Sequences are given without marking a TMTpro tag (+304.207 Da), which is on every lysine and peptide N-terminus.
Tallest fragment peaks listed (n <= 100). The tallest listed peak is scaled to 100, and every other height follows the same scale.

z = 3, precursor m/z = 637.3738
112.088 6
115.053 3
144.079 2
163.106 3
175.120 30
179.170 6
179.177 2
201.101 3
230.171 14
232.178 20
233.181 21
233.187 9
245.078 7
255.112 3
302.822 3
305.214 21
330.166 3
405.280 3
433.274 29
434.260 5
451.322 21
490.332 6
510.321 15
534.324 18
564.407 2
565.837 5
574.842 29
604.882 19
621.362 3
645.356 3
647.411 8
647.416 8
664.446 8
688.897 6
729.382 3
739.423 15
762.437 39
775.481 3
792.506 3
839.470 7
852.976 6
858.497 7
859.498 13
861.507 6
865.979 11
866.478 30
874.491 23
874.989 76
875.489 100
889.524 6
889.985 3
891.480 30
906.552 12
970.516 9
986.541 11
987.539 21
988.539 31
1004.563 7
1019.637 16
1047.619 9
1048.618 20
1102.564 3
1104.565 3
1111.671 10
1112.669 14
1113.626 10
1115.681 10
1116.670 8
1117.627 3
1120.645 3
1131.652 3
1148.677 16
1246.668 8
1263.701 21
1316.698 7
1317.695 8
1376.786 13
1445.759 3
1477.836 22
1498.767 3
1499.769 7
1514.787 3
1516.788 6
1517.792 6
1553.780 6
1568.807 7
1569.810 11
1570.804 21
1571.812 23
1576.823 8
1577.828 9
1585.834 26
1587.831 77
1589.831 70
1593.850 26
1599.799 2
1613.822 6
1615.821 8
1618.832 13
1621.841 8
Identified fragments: 175.120 y1, 664.446 y3, 792.506 y4, 906.552 y5, 1019.637 y6, 510.321 y6^2, 1148.677 y7, 574.842 y7^2, 1263.701 y8, 1376.786 y9, 688.897 y9^2, 1477.836 y10, 739.423 y10^2, 433.274 b1, 534.324 b2, 647.411 b3, 762.437 b4, 891.480 b5, 1004.563 b6, 1246.668 b8, 647.416 y3-NH3, 775.481 y4-NH3, 889.524 y5-NH3, 1131.652 y7-NH3, 565.837 y7-H2O^2, 987.539 b6-NH3, 859.498 b10-H2O^2, 405.280 a1, 330.166 TLD internal, 112.088 immonium R-NH3, 305.214 intact tag
Candidates:
1. QTLDELNQGKR - 0.99
Modified residues: only the fixed ones
Molecular formula: C69[13C]14H142N20[15N]4O26
Theoretical neutral mass: 1909.0878 Da
Cleavages seen: 9 of 10
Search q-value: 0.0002
Protein: Epiplakin (Eppk1, Q8R0W0)
Position in protein: 1550-1560
Organism: Mus musculus

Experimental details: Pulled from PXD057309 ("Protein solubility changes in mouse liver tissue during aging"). Taxon: Mus musculus. Conditions of this sample: run type: fraction series; material: liver; fraction: 40. Cleaved with trypsin. Data were collected with HCD fragmentation on Orbitrap Exploris 480.